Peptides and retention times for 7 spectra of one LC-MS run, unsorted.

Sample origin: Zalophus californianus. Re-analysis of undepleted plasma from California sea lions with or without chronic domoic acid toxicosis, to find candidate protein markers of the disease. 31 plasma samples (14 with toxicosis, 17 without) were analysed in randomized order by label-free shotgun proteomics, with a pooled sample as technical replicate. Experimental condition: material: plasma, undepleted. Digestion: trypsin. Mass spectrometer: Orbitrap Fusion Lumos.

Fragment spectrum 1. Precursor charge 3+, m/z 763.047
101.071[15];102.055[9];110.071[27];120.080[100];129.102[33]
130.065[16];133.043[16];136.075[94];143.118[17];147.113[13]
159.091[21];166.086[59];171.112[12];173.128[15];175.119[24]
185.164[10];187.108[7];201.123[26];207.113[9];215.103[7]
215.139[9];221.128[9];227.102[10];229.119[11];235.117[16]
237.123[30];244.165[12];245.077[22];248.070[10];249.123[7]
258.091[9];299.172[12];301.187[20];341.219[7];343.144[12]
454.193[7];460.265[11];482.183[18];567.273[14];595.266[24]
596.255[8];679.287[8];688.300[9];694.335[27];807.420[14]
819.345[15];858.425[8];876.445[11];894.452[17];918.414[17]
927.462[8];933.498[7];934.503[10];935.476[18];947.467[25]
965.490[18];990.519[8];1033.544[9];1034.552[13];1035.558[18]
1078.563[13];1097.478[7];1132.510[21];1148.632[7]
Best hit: C[Carbamidomethyl]SPHLVLSALLTDNHGATYAF, near certain
Annotation: 120.080: immonium F | 136.075: immonium Y | 166.086: y1 | 237.123: y2 | 110.071: immonium H | 694.335: b6 | 201.123: int LS | 595.266: b5 | 935.476: b18-H2O++ | 965.490: b9 | 482.183: b4 | 894.452: b8 | 133.043: a1 | 173.128: int LS-CO | 807.420: b7 | 567.273: a5 | 1078.563: b10 | 876.445: b8-H2O | 248.070: b2 | 215.139: int LT | 858.425: b16++
Recorded at 70.2 min

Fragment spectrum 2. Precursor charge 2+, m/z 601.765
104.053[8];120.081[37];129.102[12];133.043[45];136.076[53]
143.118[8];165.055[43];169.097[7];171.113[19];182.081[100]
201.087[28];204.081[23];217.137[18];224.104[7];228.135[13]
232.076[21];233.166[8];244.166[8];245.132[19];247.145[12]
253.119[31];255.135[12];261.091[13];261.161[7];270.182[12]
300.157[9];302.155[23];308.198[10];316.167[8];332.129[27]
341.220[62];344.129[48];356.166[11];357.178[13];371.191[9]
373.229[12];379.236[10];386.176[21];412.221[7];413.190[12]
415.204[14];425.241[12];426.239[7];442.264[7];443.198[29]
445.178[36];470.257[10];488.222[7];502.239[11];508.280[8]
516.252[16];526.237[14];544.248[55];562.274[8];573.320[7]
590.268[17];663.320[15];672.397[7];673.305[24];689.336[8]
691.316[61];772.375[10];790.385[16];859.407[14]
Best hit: TPMDVFVC[Carbamidomethyl]AY, near certain
Annotation: 182.081: y1 | 691.316: b6 | 544.248: b5 | 136.076: immonium Y | 344.129: int PMD | 133.043: immonium C(cam) | 120.081: immonium F | 445.178: b4 | 253.119: y2 | 443.198: int PMDV | 673.305: b6-H2O | 302.155: a3 | 171.113: a2 | 590.268: int PMDVF | 516.252: a5 | 790.385: b7 | 663.320: a6 | 526.237: b5-H2O | 772.375: b7-H2O | 104.053: immonium M | 689.336: int PMDVFV
Recorded at 71.3 min

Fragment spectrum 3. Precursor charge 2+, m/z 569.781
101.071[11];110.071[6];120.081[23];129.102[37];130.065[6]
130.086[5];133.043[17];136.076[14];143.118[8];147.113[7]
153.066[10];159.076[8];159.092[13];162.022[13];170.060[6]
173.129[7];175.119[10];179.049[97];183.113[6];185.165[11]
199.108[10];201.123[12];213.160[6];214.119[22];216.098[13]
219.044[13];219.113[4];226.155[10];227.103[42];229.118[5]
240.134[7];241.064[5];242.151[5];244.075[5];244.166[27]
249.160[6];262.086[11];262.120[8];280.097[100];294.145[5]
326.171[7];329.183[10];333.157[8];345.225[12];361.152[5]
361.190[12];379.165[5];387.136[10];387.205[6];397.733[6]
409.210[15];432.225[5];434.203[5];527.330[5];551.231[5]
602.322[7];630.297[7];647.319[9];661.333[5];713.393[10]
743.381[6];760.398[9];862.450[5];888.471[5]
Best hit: VNFASQIVTC[Carbamidomethyl], near certain
Annotation: 280.097: y2 | 179.049: y1 | 120.081: immonium F | 214.119: b2 | 133.043: immonium C(cam) | 361.190: b3 | 101.071: immonium Q | 262.086: y2-H2O | 329.183: int SQI | 760.398: b7 | 647.319: b6 | 333.157: int NFA | 743.381: b7-NH3 | 379.165: y3 | 432.225: b4 | 361.152: y3-H2O | 434.203: int FASQ
Recorded at 58.8 min

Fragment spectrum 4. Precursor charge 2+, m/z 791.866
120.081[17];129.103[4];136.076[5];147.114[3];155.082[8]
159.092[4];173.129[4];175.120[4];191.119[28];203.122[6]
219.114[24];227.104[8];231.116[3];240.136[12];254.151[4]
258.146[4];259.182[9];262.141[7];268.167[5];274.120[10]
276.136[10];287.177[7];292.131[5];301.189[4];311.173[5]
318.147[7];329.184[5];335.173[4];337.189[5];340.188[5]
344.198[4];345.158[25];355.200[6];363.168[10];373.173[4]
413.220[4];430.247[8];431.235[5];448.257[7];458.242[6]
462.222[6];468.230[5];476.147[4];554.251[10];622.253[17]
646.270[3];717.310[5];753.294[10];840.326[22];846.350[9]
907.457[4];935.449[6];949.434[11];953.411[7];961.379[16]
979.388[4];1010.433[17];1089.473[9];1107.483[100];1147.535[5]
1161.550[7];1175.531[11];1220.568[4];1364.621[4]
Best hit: AFGSLPGLSMC[Carbamidomethyl]AEDK, near certain
Annotation: 1107.483: y10 | 191.119: a2 | 345.158: b4-H2O | 219.114: b2 | 840.326: y7 | 1010.433: y9 | 622.253: y5 | 120.081: immonium F | 240.136: int GSL-H2O | 274.120: int FGS-H2O | 363.168: b4 | 753.294: y6 | 276.136: b3 | 554.251: y10++ | 1089.473: y10-H2O | 155.082: int PG | 953.411: y8 | 262.141: y2 | 355.200: int GSLP | 462.222: y4 | 458.242: b5-H2O | 268.167: int LPG | 292.131: int FGS | 258.146: int GSL | 1364.621: y13 | 476.147: int C[Carbamidomethyl]AED | 1220.568: y11 | 129.103: y1-H2O | 373.173: y3-H2O | 335.173: a4 | 646.270: int PGLSMC[Carbamidomethyl] | 147.114: y1
Recorded at 60.5 min

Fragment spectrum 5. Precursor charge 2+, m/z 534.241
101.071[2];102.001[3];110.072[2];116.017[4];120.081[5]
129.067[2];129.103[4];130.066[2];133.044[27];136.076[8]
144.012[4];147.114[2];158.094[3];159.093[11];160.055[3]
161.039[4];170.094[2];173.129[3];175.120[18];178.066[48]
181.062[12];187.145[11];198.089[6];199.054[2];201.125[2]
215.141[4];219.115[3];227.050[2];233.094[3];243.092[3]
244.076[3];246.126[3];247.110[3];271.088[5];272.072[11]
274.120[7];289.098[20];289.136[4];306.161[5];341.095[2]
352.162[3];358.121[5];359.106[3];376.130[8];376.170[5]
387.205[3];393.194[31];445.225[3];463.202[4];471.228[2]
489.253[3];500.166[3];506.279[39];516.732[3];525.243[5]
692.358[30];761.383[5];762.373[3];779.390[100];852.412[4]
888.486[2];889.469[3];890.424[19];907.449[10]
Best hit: C[Carbamidomethyl]QSWLSMR, near certain
Annotation: 779.390: y6 | 506.279: y4 | 393.194: y3 | 692.358: y5 | 133.044: a1 | 289.098: b2 | 890.424: y7-NH3 | 175.120: y1 | 159.093: immonium W | 272.072: b2-NH3 | 907.449: y7 | 376.130: b3 | 274.120: int SW | 761.383: y6-H2O | 376.170: y3-NH3 | 306.161: y2 | 525.243: parent-H2O++ | 271.088: b2-H2O | 358.121: b3-H2O | 289.136: y2-NH3 | 489.253: y4-NH3 | 158.094: y1-NH3 | 445.225: y7-H2O++ | 359.106: b3-NH3 | 173.129: int LS-CO | 246.126: int SW-CO | 387.205: int SWL | 201.125: int LS | 101.071: immonium Q
Recorded at 47.1 min

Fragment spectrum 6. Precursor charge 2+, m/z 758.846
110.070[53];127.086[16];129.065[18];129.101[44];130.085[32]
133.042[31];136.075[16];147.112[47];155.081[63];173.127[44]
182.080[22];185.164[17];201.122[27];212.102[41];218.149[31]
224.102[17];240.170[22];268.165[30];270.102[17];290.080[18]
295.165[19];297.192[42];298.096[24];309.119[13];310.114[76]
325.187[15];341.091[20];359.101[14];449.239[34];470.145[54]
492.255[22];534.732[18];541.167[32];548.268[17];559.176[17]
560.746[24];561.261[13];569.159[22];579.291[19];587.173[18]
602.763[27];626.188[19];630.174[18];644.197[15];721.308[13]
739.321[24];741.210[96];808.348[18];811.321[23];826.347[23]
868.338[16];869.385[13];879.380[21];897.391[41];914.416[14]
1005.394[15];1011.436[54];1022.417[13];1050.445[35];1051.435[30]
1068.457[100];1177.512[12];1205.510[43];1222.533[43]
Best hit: SLGPHSC[Carbamidomethyl]SANGPGLY, near certain
Annotation: 1068.457: b11 | 155.081: int GP | 1011.436: b10 | 110.070: immonium H | 173.127: a2 | 1205.510: b13-NH3 | 1222.533: b13 | 897.391: b9 | 212.102: int GPG | 1050.445: b11-H2O | 449.239: y4 | 133.042: immonium C(cam) | 1051.435: b11-NH3 | 268.165: int LGP | 602.763: b13-H2O++ | 201.122: b2 | 739.321: b7 | 826.347: b8 | 492.255: b5 | 182.080: y1 | 879.380: b9-H2O | 295.165: y2 | 579.291: b6 | 808.348: b8-H2O | 534.732: b11++ | 127.086: int GP-CO | 136.075: immonium Y | 325.187: int GPGL | 721.308: b7-H2O
Recorded at 41.4 min

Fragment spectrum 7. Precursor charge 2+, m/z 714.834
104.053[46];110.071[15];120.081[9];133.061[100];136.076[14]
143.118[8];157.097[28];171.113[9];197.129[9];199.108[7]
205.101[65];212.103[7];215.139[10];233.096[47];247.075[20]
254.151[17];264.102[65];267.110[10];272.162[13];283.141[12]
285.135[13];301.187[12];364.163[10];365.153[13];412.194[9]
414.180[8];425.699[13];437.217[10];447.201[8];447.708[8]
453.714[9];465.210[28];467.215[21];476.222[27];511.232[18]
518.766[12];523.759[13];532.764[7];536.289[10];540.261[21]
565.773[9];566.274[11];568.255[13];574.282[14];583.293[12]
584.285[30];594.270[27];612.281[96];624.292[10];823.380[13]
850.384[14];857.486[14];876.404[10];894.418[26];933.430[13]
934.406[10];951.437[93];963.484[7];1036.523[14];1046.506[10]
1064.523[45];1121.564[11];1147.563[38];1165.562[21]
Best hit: TPEHFPNAGLTMN, near certain
Annotation: 133.061: y1 | 612.281: b5 | 951.437: b9 | 264.102: y2 | 205.101: int TM-CO | 233.096: int TM | 104.053: immonium M | 1064.523: b10 | 1147.563: b11-H2O | 584.285: a5 | 465.210: b4 | 476.222: b9++ | 594.270: b5-H2O | 894.418: b8 | 1165.562: b11 | 467.215: b9-H2O++ | 247.075: y2-NH3 | 511.232: int PEHF | 254.151: int GLT-H2O | 110.071: immonium H | 1036.523: a10 | 574.282: b11-H2O++ | 823.380: b7 | 523.759: b10-H2O++ | 933.430: b9-H2O | 285.135: int HF | 272.162: int GLT | 365.153: y3 | 583.293: b11++ | 283.141: int PNA | 437.217: a4 | 876.404: b8-H2O | 934.406: b9-NH3 | 267.110: int EH | 1046.506: b10-H2O | 215.139: int LT | 364.163: int PEH | 197.129: int LT-H2O | 171.113: a2 | 412.194: b7++ | 120.081: immonium F | 414.180: int EHF | 447.708: b8++ | 447.201: b4-H2O | 199.108: b2 | 532.764: b10++ | 212.103: int PN
Recorded at 48.8 min